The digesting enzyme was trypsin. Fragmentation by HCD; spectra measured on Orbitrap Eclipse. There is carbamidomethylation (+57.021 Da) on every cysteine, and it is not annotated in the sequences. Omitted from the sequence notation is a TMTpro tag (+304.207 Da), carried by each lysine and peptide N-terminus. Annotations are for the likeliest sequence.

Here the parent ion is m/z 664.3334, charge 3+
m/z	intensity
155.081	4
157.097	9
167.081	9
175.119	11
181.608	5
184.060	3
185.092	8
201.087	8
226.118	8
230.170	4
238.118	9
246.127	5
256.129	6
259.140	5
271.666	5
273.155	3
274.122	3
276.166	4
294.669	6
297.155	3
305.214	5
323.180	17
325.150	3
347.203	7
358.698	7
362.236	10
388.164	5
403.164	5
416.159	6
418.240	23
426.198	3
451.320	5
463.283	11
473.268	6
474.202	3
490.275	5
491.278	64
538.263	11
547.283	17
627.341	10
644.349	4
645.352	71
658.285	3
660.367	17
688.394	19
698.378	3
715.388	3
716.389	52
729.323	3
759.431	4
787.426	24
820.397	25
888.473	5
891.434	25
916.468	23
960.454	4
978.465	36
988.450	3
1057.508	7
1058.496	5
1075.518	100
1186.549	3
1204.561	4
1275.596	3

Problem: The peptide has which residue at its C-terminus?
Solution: Arginine, R.

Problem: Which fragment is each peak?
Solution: 175.119: y1 | 276.166: y2 | 347.203: y3 | 418.240: y4 | 547.283: y5 | 660.367: y6 | 820.397: y7 | 891.434: y8 | 978.465: y9 | 1075.518: y10 | 538.263: y10^2 | 1204.561: y11 | 1275.596: y12 | 362.236: b1 | 491.278: b2 | 645.352: b4 | 716.389: b5 | 787.426: b6 | 916.468: b7 | 259.140: y2-17 | 960.454: y9-18 | 1057.508: y10-18 | 1058.496: y10-17 | 1186.549: y11-18 | 473.268: b2-18 | 627.341: b4-18 | 698.378: b5-18 | 463.283: a2 | 688.394: a5 | 759.431: a6 | 888.473: a7 | 155.081: int. PG | 157.097: int. PS-28 | 167.081: int. PS-18 | 185.092: int. PS | 201.087: int. AE | 226.118: int. PGA | 238.118: int. PSA-18 | 246.127: int. CL-28 | 256.129: int. PSA | 274.122: int. CL | 297.155: int. PGAA | 403.164: int. CLE | 416.159: int. PSAC | 426.198: int. PGAAE | 474.202: int. ACLE | 658.285: int. PSACLE | 305.214: tag ion

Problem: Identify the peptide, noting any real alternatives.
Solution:
1. GEPGAAEPSACLEAATR, probability 99%

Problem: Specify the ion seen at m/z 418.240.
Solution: mz=418.240; ion=y4; description=the last 4 residues (AATR), charge 1+

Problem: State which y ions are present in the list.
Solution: y1, y2, y3, y4, y5, y6, y7, y8, y9, y10, y11 and y12.

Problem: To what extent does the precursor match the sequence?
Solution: Taking 664.3323 as the calculated m/z, the error equals +1.7 ppm.